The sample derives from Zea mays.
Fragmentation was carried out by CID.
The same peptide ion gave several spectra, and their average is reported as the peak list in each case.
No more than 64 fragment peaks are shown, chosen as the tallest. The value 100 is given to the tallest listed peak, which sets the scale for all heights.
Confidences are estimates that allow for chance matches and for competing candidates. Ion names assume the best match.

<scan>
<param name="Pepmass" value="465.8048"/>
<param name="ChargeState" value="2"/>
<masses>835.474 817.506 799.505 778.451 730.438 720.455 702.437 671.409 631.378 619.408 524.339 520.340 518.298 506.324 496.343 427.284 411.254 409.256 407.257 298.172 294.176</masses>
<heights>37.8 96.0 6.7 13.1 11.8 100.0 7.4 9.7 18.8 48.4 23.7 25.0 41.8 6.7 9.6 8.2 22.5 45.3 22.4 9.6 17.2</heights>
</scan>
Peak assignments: 294.176 is y2+ | 407.257 is y3+ | 520.340 is y4+ | 619.408 is y5+ | 720.455 is y6+ | 817.506 is y7+ | 409.256 is y7++ | 411.254 is b4+ | 524.339 is b5+ | 702.437 is y6-H2O+ | 506.324 is b5-H2O+ | 496.343 is a5+ | 298.172 is int. PTV | 427.284 is int. TVLL | 671.409 is int. PTVLLF
Candidate: IPTVLLFK
Reliability: 0.50
Not ruled out: IPTVLIFK (prob. 0.50)